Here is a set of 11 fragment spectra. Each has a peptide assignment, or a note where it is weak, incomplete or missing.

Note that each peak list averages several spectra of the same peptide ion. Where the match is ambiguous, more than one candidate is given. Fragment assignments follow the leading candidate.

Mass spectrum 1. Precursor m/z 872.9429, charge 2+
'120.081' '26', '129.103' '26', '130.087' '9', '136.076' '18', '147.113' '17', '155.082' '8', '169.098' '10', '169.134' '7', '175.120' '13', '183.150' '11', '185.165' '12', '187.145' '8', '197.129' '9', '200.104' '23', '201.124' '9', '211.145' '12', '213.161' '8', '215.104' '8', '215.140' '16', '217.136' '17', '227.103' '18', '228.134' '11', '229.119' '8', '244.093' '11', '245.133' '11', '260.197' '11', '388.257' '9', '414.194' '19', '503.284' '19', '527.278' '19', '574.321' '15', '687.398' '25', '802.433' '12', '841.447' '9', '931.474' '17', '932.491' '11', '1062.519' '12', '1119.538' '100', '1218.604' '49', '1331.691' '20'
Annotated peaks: 147.113 y1+ | 260.197 y2+ | 388.257 y3+ | 503.284 y4+ | 574.321 y5+ | 687.398 y6+ | 802.433 y7+ | 931.474 y8+ | 1062.519 y9+ | 1119.538 y10+ | 1218.604 y11+ | 1331.691 y12+ | 200.104 b3+ | 129.103 y1-H2O+ | 130.087 y1-NH3+ | 185.165 LV-CO internal | 201.124 DL-CO internal | 213.161 LV internal | 215.104 AE[Methyl] internal | 229.119 DL internal | 244.093 DQ internal | 932.491 y8+ M+1
Interpretation: AAGAE[Methyl]LVGMEDLADQIK
ID confidence: very strong

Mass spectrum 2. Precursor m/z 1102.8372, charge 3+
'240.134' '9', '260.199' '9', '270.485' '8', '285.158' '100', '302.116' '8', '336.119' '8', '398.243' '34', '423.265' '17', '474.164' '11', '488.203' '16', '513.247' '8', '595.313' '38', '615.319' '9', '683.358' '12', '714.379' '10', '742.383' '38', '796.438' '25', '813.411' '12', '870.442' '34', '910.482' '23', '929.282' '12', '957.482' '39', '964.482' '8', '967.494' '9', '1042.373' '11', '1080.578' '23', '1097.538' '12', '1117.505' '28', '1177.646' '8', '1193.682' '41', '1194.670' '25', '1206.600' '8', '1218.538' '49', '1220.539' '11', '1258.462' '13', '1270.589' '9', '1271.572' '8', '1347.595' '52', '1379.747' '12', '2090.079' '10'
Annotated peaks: 260.199 y2+ | 423.265 y3+ | 742.383 y6+ | 813.411 y7+ | 870.442 y8+ | 957.482 y9+ | 1117.505 y10+ | 1218.538 y11+ | 1347.595 y12+ | 595.313 b5+ | 302.116 PGM[Oxidation] internal | 336.119 GDY internal | 474.164 WDGD internal
Interpretation: [Succinyl]-INLPGM[Oxidation]QFGLIWDGDSVETC[Carbamidomethyl]SGAFGDYLK
ID confidence: moderate
Could also be: [Succinyl]-INLPGMQFGLIW[Oxidation]DGDSVETC[Carbamidomethyl]SGAFGDYLK (very weak)
Same sequence; the site is what is uncertain.

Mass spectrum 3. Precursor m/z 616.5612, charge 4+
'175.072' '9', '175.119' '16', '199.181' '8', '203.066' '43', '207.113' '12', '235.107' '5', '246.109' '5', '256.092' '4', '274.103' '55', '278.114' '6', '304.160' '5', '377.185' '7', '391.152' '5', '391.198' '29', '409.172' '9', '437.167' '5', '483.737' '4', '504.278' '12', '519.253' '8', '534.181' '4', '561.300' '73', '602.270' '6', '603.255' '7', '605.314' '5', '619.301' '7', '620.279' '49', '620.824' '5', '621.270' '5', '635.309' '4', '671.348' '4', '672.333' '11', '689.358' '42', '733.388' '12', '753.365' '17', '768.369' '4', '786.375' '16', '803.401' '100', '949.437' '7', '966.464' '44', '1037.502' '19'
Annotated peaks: 175.119 y1+ | 304.160 y2+ | 519.253 y5+ | 753.365 y7+ | 377.185 y7++ | 619.301 y12++ | 949.437 y17++ | 605.314 b10-NH3++ | 199.181 a2+
Interpretation: ILNKPM[Carbamyl]NMQLLGDAQPHTGGER
ID confidence: strong

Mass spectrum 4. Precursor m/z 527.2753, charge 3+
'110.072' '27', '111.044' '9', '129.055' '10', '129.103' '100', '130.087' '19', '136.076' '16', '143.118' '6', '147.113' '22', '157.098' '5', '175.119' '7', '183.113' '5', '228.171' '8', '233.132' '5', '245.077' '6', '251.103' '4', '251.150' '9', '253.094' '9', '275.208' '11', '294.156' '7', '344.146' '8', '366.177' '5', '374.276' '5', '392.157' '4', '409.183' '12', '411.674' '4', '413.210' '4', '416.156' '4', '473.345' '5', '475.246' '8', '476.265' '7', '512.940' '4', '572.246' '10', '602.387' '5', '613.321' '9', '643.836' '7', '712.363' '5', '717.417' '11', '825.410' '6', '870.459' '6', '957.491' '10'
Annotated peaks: 147.113 y1+ | 275.208 y2+ | 374.276 y3+ | 473.345 y4+ | 602.387 y5+ | 717.417 y6+ | 643.836 y10++ | 712.363 y11++ | 475.246 y11+++ | 157.098 b1+ | 294.156 b2+ | 409.183 b3+ | 572.246 b4+ | 130.087 y1-NH3+ | 129.103 a1+ | 228.171 VK internal | 245.077 DE internal | 253.094 HD internal | 344.146 DEV internal | 416.156 HDY internal | 110.072 H immonium | 136.076 Y immonium
Interpretation: [Carbamyl]-LHDYYKDEVVKK
ID confidence: very strong

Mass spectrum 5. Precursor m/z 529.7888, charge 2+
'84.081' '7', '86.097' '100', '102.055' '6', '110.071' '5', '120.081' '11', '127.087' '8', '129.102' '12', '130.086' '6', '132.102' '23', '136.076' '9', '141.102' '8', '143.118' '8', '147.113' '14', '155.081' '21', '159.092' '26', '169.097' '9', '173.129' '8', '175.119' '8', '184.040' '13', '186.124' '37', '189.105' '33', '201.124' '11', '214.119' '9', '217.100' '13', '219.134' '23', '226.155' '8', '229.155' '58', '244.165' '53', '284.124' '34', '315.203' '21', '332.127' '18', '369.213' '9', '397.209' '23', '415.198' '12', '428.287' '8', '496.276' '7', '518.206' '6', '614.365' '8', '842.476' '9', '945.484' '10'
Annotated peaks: 147.113 y1+ | 244.165 y2+ | 315.203 y3+ | 428.287 y4+ | 614.365 y5+ | 842.476 y7+ | 945.484 y8+ | 217.100 b2+ | 332.127 b3+ | 129.102 y1-H2O+ | 130.086 y1-NH3+ | 226.155 y2-H2O+ | 189.105 a2+ | 141.102 AP-CO internal | 169.097 AP internal | 415.198 DLW internal | 518.206 CDLW internal | 84.081 K-NH3 immonium | 86.097 L/I immonium | 159.092 W immonium
Interpretation: LCDLWLAPK
ID confidence: very strong

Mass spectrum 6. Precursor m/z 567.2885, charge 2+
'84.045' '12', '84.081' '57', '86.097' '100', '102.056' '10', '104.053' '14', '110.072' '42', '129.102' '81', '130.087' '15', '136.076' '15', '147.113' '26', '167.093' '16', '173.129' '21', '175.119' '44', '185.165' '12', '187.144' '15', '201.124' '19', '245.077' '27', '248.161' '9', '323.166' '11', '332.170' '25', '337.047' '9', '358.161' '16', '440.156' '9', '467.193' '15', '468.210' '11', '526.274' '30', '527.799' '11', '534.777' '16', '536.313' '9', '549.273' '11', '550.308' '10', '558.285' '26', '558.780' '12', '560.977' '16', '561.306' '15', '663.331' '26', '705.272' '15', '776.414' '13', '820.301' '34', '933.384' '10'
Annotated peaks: 147.113 y1+ | 526.274 y5+ | 663.331 y6+ | 332.170 y6++ | 776.414 y7+ | 245.077 b2+ | 358.161 b3+ | 129.102 y1-H2O+ | 130.087 y1-NH3+ | 102.056 a1+ | 558.285 p-H2O++ | 558.780 p-NH3++ | 84.045 E-H2O immonium | 84.081 K-NH3 immonium | 86.097 L/I immonium | 110.072 H immonium
Interpretation: EDLLHGGAH[Carbamidomethyl]K
ID confidence: strong

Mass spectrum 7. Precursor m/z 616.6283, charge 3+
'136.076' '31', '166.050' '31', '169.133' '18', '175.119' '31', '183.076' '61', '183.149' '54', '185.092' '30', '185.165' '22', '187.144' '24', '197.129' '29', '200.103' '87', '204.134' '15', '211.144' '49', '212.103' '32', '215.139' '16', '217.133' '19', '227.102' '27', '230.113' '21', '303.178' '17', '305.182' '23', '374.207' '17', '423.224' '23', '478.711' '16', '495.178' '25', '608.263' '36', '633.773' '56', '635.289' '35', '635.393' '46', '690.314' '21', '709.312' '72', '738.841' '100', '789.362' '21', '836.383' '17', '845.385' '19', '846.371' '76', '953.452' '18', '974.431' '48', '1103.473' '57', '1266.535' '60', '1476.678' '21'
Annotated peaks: 175.119 y1+ | 303.178 y3+ | 789.362 y7+ | 200.103 b2+ | 635.289 y6-NH3+ | 183.076 b2-NH3+ | 136.076 Y immonium
Interpretation: AQQTPLYEQHTLC[Dioxidation]GAR
ID confidence: strong

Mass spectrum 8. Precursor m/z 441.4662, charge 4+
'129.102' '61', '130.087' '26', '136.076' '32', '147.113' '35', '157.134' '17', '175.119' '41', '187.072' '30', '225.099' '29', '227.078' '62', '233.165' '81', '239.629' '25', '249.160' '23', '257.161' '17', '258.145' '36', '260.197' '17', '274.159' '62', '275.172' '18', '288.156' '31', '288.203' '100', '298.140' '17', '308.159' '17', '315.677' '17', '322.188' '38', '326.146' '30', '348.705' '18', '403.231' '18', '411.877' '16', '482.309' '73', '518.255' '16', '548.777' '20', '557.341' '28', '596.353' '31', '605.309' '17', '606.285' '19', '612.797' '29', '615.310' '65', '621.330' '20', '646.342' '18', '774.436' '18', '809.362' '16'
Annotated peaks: 147.113 y1+ | 275.172 y2+ | 646.342 y5+ | 774.436 y6+ | 129.102 y1-H2O+ | 130.087 y1-NH3+ | 257.161 y2-H2O+ | 258.145 y2-NH3+ | 612.797 y10-NH3++ | 233.165 a2+
Interpretation: FICGTQDSHKELEQK
ID confidence: strong

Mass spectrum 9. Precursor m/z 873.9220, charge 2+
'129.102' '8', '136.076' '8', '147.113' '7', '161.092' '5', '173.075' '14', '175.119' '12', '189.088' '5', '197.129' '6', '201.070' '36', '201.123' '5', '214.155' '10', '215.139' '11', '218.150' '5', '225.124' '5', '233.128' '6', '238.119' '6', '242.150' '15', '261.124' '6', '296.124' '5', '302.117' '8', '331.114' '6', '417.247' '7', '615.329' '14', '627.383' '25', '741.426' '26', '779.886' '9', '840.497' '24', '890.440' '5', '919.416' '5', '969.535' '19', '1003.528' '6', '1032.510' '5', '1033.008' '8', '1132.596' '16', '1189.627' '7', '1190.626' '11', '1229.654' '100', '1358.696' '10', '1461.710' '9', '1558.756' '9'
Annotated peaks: 175.119 y1+ | 417.247 y3+ | 627.383 y5+ | 741.426 y6+ | 840.497 y7+ | 969.535 y8+ | 1132.596 y9+ | 1229.654 y10+ | 615.329 y10++ | 1358.696 y11+ | 1461.710 y12+ | 1558.756 y13+ | 779.886 y13++ | 189.088 b2+ | 161.092 a2+ | 173.075 PC-CO internal | 201.070 PC internal | 233.128 PY-CO internal | 261.124 PY internal | 302.117 TPC internal | 136.076 Y immonium
Interpretation: STPCEPYEVNPILER
ID confidence: very strong

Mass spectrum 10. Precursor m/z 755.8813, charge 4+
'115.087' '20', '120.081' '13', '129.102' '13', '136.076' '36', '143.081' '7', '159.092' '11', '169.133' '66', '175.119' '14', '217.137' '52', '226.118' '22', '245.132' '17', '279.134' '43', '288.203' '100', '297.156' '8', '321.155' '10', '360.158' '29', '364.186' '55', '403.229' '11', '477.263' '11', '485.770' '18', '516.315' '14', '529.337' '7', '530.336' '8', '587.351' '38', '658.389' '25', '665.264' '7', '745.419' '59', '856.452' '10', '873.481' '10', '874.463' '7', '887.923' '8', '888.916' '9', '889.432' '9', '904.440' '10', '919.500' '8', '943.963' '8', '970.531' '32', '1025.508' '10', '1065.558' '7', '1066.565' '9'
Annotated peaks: 175.119 y1+ | 288.203 y2+ | 403.229 y3+ | 516.315 y4+ | 587.351 y5+ | 658.389 y6+ | 745.419 y7+ | 873.481 y8+ | 970.531 y9+ | 485.770 y9++ | 245.132 b2+ | 360.158 b3+ | 856.452 y8-NH3+ | 217.137 a2+ | 115.087 AA-CO internal | 143.081 AA internal | 226.118 PQ internal | 136.076 Y immonium | 159.092 W immonium
Interpretation: LMDLSINK[Carboxymethyl]NWIDKEEYPQSAAIDLR
ID confidence: very strong

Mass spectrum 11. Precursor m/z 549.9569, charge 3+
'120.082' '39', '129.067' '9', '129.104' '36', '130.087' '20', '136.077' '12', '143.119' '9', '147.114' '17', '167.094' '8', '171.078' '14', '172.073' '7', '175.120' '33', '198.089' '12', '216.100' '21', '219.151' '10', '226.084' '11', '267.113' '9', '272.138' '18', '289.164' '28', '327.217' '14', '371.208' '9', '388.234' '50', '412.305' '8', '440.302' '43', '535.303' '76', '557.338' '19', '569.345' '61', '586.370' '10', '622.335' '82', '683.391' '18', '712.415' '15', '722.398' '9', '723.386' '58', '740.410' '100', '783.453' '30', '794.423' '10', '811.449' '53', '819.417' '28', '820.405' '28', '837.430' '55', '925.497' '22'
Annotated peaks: 175.120 y1+ | 289.164 y2+ | 388.234 y3+ | 535.303 y4+ | 622.335 y5+ | 723.386 y6+ | 837.430 y7+ | 327.217 b2+ | 440.302 b3+ | 569.345 b4+ | 683.391 b5+ | 740.410 b6+ | 811.449 b7+ | 925.497 b8+ | 272.138 y2-NH3+ | 371.208 y3-NH3+ | 819.417 y7-H2O+ | 820.405 y7-NH3+ | 722.398 b6-H2O+ | 794.423 b7-NH3+ | 412.305 a3+ | 712.415 a6+ | 783.453 a7+ | 129.067 GA internal | 172.073 NG internal | 198.089 NT-H2O internal | 216.100 NT internal | 120.082 F immonium
Interpretation: [Carbamidomethyl]-RLLENGANTSFVNR
ID confidence: very strong

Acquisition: organism=Escherichia coli. Fragmented by HCD.